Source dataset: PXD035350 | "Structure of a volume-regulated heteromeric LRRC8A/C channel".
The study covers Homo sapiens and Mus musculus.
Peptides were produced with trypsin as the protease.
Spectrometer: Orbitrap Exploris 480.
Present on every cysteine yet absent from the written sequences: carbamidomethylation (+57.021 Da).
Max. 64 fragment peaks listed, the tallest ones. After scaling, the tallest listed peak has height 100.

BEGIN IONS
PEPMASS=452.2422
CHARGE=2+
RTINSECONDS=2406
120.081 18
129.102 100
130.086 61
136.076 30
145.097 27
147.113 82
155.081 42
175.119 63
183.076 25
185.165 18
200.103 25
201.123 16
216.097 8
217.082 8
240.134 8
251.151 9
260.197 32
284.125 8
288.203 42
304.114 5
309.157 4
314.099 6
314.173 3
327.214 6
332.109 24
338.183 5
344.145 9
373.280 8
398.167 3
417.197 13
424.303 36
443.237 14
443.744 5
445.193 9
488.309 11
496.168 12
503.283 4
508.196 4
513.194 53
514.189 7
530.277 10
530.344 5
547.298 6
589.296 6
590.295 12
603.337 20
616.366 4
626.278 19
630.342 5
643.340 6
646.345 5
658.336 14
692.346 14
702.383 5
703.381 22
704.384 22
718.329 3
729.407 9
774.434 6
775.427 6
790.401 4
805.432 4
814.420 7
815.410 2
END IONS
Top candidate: QATDDIIK
Match confidence: 99%
Mods: none | Formula: C38H66N10O15 | Calculated mass: 902.4709 Da | Source protein: Intraflagellar transport protein 74 homolog (IFT74, Q96LB3) | Species: Homo sapiens | Order not fixed by the main ion series: none
What each peak is: y1-H2O at 129.10, y1 at 147.11, y1-NH3 at 130.09, b5-H2O at 513.19, y2 at 260.20, b2-NH3 at 183.08, b2 at 200.10, internal TDD at 332.11, y6 at 704.38, y5 at 603.34, b6-H2O at 626.28, p-H2O^2 at 443.24, y4 at 488.31, internal TDDI at 445.19, internal DDI at 344.15, y3 at 373.28, b3-NH3 at 284.13, y7 at 775.43, internal TDD-H2O at 314.10, b4-H2O at 398.17